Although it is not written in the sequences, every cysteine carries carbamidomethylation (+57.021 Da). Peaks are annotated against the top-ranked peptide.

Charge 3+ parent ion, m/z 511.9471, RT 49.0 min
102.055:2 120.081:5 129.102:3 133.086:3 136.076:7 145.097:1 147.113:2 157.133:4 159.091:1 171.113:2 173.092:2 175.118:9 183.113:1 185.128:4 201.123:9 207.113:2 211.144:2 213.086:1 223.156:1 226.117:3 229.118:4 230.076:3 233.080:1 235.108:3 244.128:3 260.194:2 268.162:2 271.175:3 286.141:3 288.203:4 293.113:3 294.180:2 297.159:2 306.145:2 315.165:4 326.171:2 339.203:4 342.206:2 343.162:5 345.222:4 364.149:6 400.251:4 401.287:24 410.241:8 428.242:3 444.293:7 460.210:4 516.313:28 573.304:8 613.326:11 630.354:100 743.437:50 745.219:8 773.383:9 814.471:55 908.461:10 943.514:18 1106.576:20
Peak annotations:
175.12	y1 +R
288.20	y2 +I
401.29	y3 +L
516.31	y4 +D
630.35	y5 +N
743.44	y6 +I
814.47	y7 +A
943.51	y8 +E
1106.58	y9 +Y
185.13	b2 +LA
428.24	b5 +TAA
271.18	y2-NH3
613.33	y5-NH3
268.16	b3-H2O
339.20	b4-H2O
410.24	b5-H2O
573.30	b6-H2O
773.38	b8-H2O
157.13	a2
400.25	a5
145.10	internal AT-CO
173.09	internal AT
201.12	internal DL-CO
207.11	internal AY-CO
226.12	internal ATA-H2O
229.12	internal DL
230.08	internal ND
235.11	internal AY
244.13	internal ATA
293.11	internal YE
306.15	internal AAY
315.17	internal ATAA
343.16	internal IND
364.15	internal AYE
102.06	immonium E
136.08	immonium Y
Peptide: LATAAYEAINDLIR
ID confidence: 99%
Mods: none; Elemental formula: C68H112N18O22; Cleavages seen: 10 of 13; Stretches of unproven order: L1-A2, T3-A5

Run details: Material from Polytomella sp. SAG 198.80 was analysed. The sample: strain: SAG 198.80; material: cells; medium: HBP medium with butyrate (1 gC/L); time: exponential growth phase. Proteins were cut into peptides with trypsin. The data come from Q Exactive HF.